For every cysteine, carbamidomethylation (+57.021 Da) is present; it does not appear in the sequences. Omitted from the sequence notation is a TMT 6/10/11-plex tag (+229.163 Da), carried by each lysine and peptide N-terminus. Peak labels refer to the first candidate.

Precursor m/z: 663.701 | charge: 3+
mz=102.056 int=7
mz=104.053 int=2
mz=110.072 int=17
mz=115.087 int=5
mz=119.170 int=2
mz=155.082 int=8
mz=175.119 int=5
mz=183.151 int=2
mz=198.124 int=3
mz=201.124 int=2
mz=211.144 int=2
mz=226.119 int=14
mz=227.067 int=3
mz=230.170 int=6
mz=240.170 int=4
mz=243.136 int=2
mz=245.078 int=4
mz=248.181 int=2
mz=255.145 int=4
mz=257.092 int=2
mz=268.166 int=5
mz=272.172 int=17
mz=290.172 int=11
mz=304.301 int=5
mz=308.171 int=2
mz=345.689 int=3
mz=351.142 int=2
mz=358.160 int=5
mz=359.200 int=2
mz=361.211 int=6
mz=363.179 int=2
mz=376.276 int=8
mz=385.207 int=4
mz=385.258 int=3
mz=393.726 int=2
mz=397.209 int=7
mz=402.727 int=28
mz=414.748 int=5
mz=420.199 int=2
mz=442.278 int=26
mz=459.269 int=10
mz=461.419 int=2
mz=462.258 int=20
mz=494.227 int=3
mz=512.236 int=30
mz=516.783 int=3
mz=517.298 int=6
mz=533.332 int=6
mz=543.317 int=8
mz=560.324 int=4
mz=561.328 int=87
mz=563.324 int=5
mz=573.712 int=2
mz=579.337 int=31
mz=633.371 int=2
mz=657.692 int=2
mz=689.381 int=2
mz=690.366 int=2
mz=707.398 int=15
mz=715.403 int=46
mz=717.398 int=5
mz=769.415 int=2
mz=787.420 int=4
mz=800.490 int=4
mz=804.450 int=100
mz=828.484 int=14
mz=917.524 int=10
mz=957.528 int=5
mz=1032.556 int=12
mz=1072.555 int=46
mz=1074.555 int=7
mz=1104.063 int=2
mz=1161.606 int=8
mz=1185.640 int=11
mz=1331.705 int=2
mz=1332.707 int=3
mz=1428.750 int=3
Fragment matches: 102.056 -> imm. E, 104.053 -> imm. M, 110.072 -> imm. H, 155.082 -> PG internal, 175.119 -> y1, 183.151 -> LP-CO internal, 198.124 -> PQ-CO internal, 201.124 -> TV internal, 211.144 -> LP internal, 226.119 -> PQ internal, 227.067 -> ED-H2O internal, 230.170 -> tag ion, 243.136 -> LE internal, 245.078 -> ED internal, 255.145 -> y2-NH3, 268.166 -> PGL internal, 272.172 -> y2, 290.172 -> y5²⁺, 308.171 -> HGL internal, 345.689 -> y6-NH3²⁺, 358.160 -> LED internal, 361.211 -> b1, 363.179 -> PQH internal, 385.258 -> y3, 397.209 -> PGLE internal, 402.727 -> y7²⁺, 420.199 -> PQHG internal, 442.278 -> y4, 459.269 -> y8²⁺, 462.258 -> b2, 512.236 -> PGLED internal, 516.783 -> y9²⁺, 533.332 -> a3, 543.317 -> b3-H2O, 561.328 -> b3, 579.337 -> y5, 657.692 -> precursor-H2O³⁺, 690.366 -> y6-NH3, 707.398 -> y6, 715.403 -> b5, 787.420 -> y7-NH3, 800.490 -> a6, 804.450 -> y7, 828.484 -> b6, 917.524 -> y8, 957.528 -> b7, 1032.556 -> y9, 1072.555 -> b8, 1161.606 -> y10, 1185.640 -> b9, 1331.705 -> y12, 1332.707 -> y12 13C, 1428.750 -> y13
Putative peptide: MTVPGLEDLPQHGLPR
Estimated confidence: secure
Other possibilities: none in contention
Modified residues: only the fixed ones | Formula: C85[13C]4H146N23[15N]O25S | Calculated mass: 1988.0716 Da | Share of listed intensity explained: 89% | Cleavages seen: 15 of 15 | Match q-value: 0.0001 | Organism: Rattus norvegicus | Precursor neutral mass: 1988.081 Da | Order taken from the database: none

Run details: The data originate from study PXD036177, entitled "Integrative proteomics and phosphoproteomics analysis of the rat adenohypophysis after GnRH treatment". The sample material stems from Rattus norvegicus. Sample details: material: adenohypophysis; multiplexed conditions: negative control and GnRH (gonadorelin) treated. Protease for the digest: trypsin. The measurements used Q Exactive HF as the mass spectrometer and HCD for fragmentation.